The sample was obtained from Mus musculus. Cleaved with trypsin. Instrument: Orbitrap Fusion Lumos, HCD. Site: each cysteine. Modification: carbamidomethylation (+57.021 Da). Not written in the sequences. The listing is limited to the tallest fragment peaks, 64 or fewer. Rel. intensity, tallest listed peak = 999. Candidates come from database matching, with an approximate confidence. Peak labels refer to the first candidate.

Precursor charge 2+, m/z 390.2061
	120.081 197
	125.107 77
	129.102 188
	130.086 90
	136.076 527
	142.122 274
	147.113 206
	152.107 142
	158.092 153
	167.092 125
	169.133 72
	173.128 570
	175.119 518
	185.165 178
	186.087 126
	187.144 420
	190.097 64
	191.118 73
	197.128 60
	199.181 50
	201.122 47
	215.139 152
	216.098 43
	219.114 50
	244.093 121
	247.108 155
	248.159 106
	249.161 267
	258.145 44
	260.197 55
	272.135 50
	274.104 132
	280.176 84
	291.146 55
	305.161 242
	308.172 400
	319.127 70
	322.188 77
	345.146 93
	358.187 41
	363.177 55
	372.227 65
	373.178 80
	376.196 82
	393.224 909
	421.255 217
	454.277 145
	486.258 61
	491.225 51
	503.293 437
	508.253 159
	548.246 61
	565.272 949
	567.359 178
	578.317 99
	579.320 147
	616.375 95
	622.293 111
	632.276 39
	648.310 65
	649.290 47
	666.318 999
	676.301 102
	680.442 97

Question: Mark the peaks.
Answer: imm(F) at 120.081, y1-NH3 at 158.092, y1 at 175.119, a2 at 187.144, int. AF-CO at 191.118, b2-H2O at 197.128, b2 at 215.139, int. AF at 219.114, int. GDA at 244.093, int. TGD at 274.104, y2-NH3 at 305.161, y2 at 322.188, y3-NH3 at 376.196, y3 at 393.224, y4-NH3 at 491.225, y4 at 508.253, y5-NH3 at 548.246, y5 at 565.272, y6-H2O at 648.310, y6-NH3 at 649.290, y6 at 666.318

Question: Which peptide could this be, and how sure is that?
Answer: LTGDAFR
Estimated probability: 0.99

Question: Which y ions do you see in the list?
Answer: y1, y2, y3, y4, y5 and y6.